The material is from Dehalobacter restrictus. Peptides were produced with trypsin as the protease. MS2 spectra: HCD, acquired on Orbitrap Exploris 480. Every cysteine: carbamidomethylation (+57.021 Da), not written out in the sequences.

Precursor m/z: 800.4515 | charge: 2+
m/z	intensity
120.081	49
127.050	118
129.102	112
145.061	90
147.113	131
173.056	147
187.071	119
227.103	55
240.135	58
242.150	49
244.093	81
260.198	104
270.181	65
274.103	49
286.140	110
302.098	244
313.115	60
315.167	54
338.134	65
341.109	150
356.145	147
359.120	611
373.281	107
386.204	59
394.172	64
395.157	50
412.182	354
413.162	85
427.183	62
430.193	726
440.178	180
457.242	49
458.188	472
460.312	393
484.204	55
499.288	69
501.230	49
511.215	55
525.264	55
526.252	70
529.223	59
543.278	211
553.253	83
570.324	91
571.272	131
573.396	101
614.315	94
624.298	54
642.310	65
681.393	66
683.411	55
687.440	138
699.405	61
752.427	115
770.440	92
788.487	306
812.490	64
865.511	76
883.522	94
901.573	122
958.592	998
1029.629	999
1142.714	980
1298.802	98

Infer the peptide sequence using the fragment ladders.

Converting the precursor at m/z 800.4515 (2+) to neutral mass gives 1598.888 Da.

y series from the C-terminal end, starting value H2O + H+ (19.018):
y1 147.113: +128.095 = K
y2 260.198: +113.085 = L/I
y3 373.281: +113.083 = L/I
y4 460.312: +87.031 = S
y5 573.396: +113.084 = L/I
y6 687.440: +114.044 = N
y7 788.487: +101.047 = T
y8 901.573: +113.086 = L/I
y9 958.592: +57.019 = G
y10 1029.629: +71.037 = A
y11 1142.714: +113.085 = L/I
y(n) 1298.802: +156.088 = a mass that would fit R, or G + V
Gap between the last y ion and the whole peptide (MH+): 301.09 = a mass that would fit D + W

b ladder from the N-terminus, baseline proton = 1.007:
b2 173.056: +172.049 = a mass that would fit D + G
b3 302.098: +129.042 = E
b4 359.120: +57.022 = G
b5 458.188: +99.068 = V
b6 571.272: +113.084 = L/I
b7 642.310: +71.038 = A

What the steps support is [172.049]EGVLAGLTNLSLLK; they leave the rest open. L = Leu or Ile.

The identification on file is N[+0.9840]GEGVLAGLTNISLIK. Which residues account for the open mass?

172.049: N[+0.9840]G, 172.048 by calculation
Total: 1598.888 Da calculated, 1598.888 Da from the precursor.

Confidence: 0.99
Fragment assignments:
ion	m/z
y10	1029.629
y9	958.592
y11	1142.714
a5	430.193
b4	359.120
b5	458.188
y4	460.312
y7	788.487
b3	302.098
a6	543.278
b5-H2O	440.178
b4-H2O	341.109
b2	173.056
y6	687.440
y1	147.113
b6	571.272
y8	901.573
internal GE	187.071
y1-H2O	129.102
internal EGV	286.140
y3	373.281
y2	260.198
y5	573.396
y13	1298.802
a7	614.315
a2	145.061
internal GEG	244.093
internal GVL	270.181
b7	642.310
internal GLTN	386.204
b7-H2O	624.298
internal NIS	315.167
a3	274.103
internal LAG	242.150